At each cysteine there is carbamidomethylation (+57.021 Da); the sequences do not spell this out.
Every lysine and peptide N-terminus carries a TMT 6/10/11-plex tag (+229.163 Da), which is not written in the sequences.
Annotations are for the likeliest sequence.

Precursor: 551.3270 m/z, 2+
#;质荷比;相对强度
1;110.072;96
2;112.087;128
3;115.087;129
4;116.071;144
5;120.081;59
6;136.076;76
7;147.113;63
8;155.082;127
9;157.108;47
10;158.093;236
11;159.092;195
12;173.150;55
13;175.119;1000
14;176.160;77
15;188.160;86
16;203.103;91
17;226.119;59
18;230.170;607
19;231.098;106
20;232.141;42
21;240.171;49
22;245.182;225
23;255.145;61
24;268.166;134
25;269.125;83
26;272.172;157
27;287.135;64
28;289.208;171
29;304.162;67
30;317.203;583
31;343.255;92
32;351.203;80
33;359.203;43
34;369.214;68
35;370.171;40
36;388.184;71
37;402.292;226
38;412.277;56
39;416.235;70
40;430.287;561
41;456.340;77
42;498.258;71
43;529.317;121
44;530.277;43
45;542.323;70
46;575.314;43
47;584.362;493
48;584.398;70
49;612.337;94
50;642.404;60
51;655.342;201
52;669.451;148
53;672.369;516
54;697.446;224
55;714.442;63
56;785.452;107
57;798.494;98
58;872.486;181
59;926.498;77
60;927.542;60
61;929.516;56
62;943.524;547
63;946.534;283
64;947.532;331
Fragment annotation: {"175.119": "y1", "230.170": "tag ion", "317.203": "b1", "430.287": "b2", "672.369": "y6", "584.362": "b4", "158.093": "y1-NH3", "402.292": "a2", "697.446": "b5", "655.342": "y6-NH3", "289.208": "a1", "669.451": "a5", "268.166": "internal IPG", "112.087": "imm. R-NH3", "155.082": "internal PG", "785.452": "y7", "231.098": "internal TE", "798.494": "b6", "203.103": "internal TE-CO", "498.258": "internal PGLTE", "388.184": "y3-NH3", "542.323": "prec-H2O 2+", "369.214": "internal PGLT", "304.162": "y2", "287.135": "y2-NH3", "927.542": "b7", "412.277": "b2-H2O", "157.108": "y1-H2O", "575.314": "y5"}
Proposed peptide: SIPGLTER
Probability: 99%
Other candidates: none close
Modifications: only the fixed ones | Calculated mass: 1100.6393 Da | Precursor mass error: +0.2 ppm | Cleavages seen: 7 of 7 | Neutral mass: 1100.639 Da | Order taken from the database: none

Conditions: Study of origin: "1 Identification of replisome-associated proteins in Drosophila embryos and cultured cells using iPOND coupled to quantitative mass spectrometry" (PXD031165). The specimen is from Drosophila melanogaster. The sample was digested using trypsin. The experiment used HCD for fragmentation.